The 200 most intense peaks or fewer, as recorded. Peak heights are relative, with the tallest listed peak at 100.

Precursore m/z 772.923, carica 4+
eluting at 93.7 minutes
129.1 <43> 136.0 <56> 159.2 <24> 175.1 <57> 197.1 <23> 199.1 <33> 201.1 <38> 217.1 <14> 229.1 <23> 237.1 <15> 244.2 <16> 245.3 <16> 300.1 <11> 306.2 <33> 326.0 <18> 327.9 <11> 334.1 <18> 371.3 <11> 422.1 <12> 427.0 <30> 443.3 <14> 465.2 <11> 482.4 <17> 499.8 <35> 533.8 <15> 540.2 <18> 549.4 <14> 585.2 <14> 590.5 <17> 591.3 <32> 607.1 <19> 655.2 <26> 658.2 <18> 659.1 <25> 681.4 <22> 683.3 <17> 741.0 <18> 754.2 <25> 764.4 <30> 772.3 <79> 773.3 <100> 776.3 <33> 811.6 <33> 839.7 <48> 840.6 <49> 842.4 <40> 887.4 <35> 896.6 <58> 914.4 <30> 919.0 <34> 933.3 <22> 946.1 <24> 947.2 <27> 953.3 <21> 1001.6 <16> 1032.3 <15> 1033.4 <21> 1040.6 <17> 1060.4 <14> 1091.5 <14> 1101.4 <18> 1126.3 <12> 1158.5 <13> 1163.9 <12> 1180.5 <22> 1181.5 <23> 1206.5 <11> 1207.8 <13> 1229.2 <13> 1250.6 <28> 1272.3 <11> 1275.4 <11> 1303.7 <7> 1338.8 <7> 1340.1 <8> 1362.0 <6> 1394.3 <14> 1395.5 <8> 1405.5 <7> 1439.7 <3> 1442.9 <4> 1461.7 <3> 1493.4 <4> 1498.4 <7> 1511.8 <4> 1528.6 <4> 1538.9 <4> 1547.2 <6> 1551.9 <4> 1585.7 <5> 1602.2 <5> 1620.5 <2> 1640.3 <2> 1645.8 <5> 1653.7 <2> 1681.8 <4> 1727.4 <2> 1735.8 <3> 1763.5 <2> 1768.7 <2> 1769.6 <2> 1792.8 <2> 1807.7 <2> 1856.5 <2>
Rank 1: VVAQNKDDQVTVIGAGVTLHEALAAAEQLK (confidence 90%)
Explained intensity: 23% | Backbone bonds with an ion: 12 of 29 | Observed mass: 3087.663 Da | Residues the ladder does not order: A3-Q9, G16-L19, H20-E21, L23-A24, A25-K30
Interpreted peaks:
659.1,y6
422.1,y8(2+)
914.4,y9
1180.5,y11
776.3,y15(2+)
811.6,y16(2+)
839.7,y17(2+)
896.6,y18(2+)
946.1,y19(2+)
199.1,b2
499.8,b9(2+)
549.4,b10(2+)
1538.9,b15
129.1,y1-H2O
371.3,y3-NH3
1158.5,y23-H2O(2+)
1206.5,b24-H2O(2+)
1439.7,a14

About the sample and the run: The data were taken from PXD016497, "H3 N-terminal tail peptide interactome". Source species: Xenopus laevis. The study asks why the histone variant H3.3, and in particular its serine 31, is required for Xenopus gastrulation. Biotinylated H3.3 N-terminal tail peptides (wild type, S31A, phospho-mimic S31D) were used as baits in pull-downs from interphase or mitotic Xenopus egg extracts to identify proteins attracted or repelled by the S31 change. Recorded for this sample: material: egg extract; extract: biotinylated H3.3 N-terminal tail peptide pull-down, streptavidin beads. The peptides come from proteins digested with trypsin. Note that the data were acquired on Orbitrap Fusion with HCD fragmentation. Fragment m/z values are accurate only to about 0.5.